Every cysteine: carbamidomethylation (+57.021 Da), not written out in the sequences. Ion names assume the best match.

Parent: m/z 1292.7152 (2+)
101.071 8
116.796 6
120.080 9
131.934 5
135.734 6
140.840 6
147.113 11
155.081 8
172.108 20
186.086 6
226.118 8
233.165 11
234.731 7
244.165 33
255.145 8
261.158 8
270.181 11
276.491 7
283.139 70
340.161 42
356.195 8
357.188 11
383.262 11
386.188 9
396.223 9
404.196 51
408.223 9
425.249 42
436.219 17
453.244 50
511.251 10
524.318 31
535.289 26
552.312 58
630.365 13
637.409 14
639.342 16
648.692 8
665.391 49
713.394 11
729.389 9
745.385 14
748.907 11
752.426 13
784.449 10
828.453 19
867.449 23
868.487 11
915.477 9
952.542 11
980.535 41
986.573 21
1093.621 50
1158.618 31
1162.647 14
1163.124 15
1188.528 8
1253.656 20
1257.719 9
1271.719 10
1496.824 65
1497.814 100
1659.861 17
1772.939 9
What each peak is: y1 +K = 147.113, y2 +P = 244.165, y3 +C = 404.196, y5 +II = 630.365, y6 +D = 745.385, y8 +KL = 986.573, y10 +GD = 1158.618, y11 +I = 1271.719, y13 +PQ = 1496.824, y13(2+) = 748.907, y14 +Y = 1659.861, y15 +L = 1772.939, y21(2+) = 1162.647, b2 +FL = 261.158, b7 = 713.394, y3-H2O = 386.188, a2 = 233.165, int(GLV) = 270.181, int(PGQ) = 283.139, int(PGQG) = 340.161, int(GQGL) = 356.195, int(LPGQ) = 396.223, int(PGQGL) = 453.244, int(PQIGD) = 511.251, int(PGQGLV) = 552.312, int(PQIGDK) = 639.342, imm(Q) = 101.071, imm(F) = 120.080
Best hit: FLPGQGLVLYPQIGDKLDIICPK 0.99
Monoisotopic mass: 2583.4135 Da | Error: +0.9 ppm | Measured neutral mass: 2583.416 Da | Residues whose order the peaks leave open: F1-L2, P3-L7, P11-Q12, G14-D15, K16-L17

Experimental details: Protease used: trypsin. Acquired on Orbitrap Fusion Lumos.